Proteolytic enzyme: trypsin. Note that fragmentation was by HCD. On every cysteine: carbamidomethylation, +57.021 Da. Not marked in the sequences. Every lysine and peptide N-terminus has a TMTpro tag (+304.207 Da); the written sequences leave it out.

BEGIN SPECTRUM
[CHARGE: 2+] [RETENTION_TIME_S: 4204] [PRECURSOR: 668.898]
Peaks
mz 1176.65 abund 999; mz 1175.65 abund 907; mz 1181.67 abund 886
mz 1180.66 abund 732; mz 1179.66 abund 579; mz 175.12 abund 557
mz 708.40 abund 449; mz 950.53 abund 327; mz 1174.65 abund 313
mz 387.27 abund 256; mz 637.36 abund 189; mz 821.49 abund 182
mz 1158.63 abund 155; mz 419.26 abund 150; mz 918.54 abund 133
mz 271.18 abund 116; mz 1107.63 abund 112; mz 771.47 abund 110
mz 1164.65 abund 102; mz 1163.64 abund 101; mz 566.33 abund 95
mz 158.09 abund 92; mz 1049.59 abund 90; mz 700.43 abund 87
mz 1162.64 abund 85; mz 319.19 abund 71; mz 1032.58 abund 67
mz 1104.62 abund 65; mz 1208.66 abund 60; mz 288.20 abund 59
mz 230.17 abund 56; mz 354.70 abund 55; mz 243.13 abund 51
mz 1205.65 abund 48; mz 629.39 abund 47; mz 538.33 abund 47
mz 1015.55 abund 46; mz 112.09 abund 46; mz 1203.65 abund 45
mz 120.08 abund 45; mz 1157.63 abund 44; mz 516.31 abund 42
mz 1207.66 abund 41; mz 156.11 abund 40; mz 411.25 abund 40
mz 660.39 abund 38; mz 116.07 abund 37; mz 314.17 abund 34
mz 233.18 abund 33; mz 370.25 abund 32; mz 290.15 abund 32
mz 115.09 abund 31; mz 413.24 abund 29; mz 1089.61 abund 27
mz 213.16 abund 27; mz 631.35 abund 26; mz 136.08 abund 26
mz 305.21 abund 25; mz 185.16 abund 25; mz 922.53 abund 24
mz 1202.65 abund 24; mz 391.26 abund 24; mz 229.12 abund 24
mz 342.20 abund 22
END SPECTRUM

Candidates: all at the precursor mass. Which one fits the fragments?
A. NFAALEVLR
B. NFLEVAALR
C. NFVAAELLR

A = NFAALEVLR. Matched ions (b and y): 15 for A, 7 for B and 7 for C.

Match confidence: 0.99
Annotated peaks: y1 (175.12) | b4 (708.40) | b6 (950.53) | y3 (387.27) | b3 (637.36) | b5 (821.49) | b1 (419.26) | y8 (918.54) | y2-NH3 (271.18) | y7 (771.47) | b2 (566.33) | y1-NH3 (158.09) | b7 (1049.59) | y6 (700.43) | y2 (288.20) | y5 (629.39) | a2 (538.33) | immonium R-NH3 (112.09) | immonium F (120.08) | y4 (516.31) | precursor-NH3²⁺ (660.39) | internal ALE (314.17) | y3-NH3 (370.25) | internal FAA (290.15) | internal ALEV (413.24) | intact tag (305.21) | a6 (922.53) | a1 (391.26) | internal LEV (342.20)